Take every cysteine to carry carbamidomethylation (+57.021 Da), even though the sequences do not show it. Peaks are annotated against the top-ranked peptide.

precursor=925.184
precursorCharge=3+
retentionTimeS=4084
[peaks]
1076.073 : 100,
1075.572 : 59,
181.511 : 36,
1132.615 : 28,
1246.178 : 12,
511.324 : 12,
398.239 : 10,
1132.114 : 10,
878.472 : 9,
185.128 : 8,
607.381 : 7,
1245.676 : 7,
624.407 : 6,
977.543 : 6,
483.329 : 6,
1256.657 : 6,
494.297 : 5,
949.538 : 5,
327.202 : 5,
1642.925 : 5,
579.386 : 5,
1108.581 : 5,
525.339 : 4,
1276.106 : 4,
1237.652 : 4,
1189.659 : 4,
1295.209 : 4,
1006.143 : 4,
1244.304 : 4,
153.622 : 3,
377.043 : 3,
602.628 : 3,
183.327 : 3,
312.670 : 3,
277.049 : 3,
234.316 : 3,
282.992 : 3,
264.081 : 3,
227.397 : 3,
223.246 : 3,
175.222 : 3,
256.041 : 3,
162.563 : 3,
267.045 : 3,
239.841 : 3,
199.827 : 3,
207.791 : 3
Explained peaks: 185.13 [b2]; 327.20 [int(VNL)]; 398.24 [b4]; 483.33 [a5]; 494.30 [b5-NH3]; 511.32 [b5]; 607.38 [b6-NH3]; 624.41 [b6]; 878.47 [y8]; 977.54 [y9]; 1075.57 [y18²⁺]; 1076.07 [y18²⁺ iso1]; 1108.58 [y10]; 1132.11 [y19²⁺]; 1245.68 [y21²⁺]; 1246.18 [y21²⁺ iso1]; 1295.21 [y22²⁺]
Leading candidate: LAVNLIPFPRLHFFMVGFTPLTSR
Certainty: strong, 90%
Other candidates: none in contention
Elemental formula: C134H205N33O29S; Monoisotopic mass: 2772.5302 Da; Matched intensity: 62%; Backbone bonds with an ion: 8 of 23; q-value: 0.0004; Species: Chlamydomonas reinhardtii; Stretches of unproven order: L1-A2, P7-F14, G17-R24

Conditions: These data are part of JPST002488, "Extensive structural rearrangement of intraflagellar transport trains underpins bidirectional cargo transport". Species: Chlamydomonas reinhardtii. Sample details: strain: CC-4422 (dhc1b-3, mt+); genotype: dhc1b-3 temperature-sensitive dynein-2 heavy chain mutant; material: cilia; treatment: 34 °C for 10 hours, in situ DSSO cross-linking; medium: Tris-acetate-phosphate (TAP); extract: DSSO cross-linked peptides, size exclusion chromatography fraction; fraction: SEC A4. For digestion, trypsin was used. Data acquired on Orbitrap Eclipse.